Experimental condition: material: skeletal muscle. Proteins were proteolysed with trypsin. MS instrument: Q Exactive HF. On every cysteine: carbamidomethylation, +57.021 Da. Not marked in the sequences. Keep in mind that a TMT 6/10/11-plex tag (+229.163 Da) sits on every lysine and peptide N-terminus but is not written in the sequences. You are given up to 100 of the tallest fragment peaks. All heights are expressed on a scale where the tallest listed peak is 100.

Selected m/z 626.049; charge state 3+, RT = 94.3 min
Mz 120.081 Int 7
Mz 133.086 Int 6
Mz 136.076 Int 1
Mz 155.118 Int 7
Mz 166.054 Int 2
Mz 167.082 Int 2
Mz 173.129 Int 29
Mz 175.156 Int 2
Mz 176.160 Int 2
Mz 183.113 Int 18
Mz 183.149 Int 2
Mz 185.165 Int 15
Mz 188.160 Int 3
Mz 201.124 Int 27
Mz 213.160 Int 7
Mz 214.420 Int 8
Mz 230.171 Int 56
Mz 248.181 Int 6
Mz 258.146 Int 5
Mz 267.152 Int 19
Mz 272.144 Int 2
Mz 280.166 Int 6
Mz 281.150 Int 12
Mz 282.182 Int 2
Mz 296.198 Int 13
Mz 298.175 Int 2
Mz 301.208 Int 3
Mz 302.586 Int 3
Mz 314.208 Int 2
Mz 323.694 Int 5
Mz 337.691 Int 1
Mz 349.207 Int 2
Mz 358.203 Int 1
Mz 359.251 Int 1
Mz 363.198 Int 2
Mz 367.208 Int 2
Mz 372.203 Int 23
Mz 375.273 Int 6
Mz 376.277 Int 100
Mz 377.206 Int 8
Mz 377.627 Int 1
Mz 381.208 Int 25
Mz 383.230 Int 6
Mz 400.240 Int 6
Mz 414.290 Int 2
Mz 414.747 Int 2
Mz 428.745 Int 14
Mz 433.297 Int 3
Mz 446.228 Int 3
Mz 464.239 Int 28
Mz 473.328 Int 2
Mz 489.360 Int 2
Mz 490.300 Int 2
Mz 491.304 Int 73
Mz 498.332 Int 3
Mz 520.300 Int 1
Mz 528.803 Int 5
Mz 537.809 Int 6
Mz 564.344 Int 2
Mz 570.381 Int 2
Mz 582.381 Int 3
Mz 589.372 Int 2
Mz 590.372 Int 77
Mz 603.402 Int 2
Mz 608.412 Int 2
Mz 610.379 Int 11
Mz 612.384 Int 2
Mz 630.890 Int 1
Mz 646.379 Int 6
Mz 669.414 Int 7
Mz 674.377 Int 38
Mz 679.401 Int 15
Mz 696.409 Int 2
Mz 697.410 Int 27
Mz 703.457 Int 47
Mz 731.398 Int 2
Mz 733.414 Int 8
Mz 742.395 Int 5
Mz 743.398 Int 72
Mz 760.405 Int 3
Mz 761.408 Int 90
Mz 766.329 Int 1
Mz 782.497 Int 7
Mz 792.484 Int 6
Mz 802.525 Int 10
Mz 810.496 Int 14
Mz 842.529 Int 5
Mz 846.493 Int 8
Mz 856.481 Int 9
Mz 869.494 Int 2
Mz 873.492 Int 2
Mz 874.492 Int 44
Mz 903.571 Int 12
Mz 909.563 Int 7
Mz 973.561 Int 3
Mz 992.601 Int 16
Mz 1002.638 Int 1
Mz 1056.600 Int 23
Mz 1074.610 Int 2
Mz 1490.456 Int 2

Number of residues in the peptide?
A total of 13 residues.

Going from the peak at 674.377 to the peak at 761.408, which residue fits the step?
The gap equals 87.031 and corresponds to serine (S), which has a residue mass of 87.032.

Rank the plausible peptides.
M(+15.99)SPLSIVTVLVDK
Certainty: confident

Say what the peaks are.
ion	m/z
y1+	376.28
b5+	761.41
y3+	590.37
y2+	491.30
b5-H2O+	743.40
tag ion	230.17
y4+	703.46
b6+	874.49
b4+	674.38
int(LS-CO)	173.13
b2+	464.24
b5-CH4SO+	697.41
int(LS)	201.12
b8-H2O+	1056.60
int(LS-H2O)	183.11
int(IV-CO)	185.17
b6-CH4SO+	810.50
int(LSI-H2O)	296.20
y6+	903.57
b4-CH4SO+	610.38
y5+	802.53
b6-H2O+	856.48
a5+	733.41
a6+	846.49
b1+	377.21
b7-CH4SO+	909.56
int(IV)	213.16
int(SPL-H2O)	280.17
a4+	646.38
b2-CH4SO+	400.24
b2-H2O+	446.23
b7+	973.56
int(LSI)	314.21
int(SPL)	298.18
b8+	1074.61
y7+	1002.64
y1-NH3+	359.25

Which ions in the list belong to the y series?
y1, y2, y3, y4, y5, y6 and y7.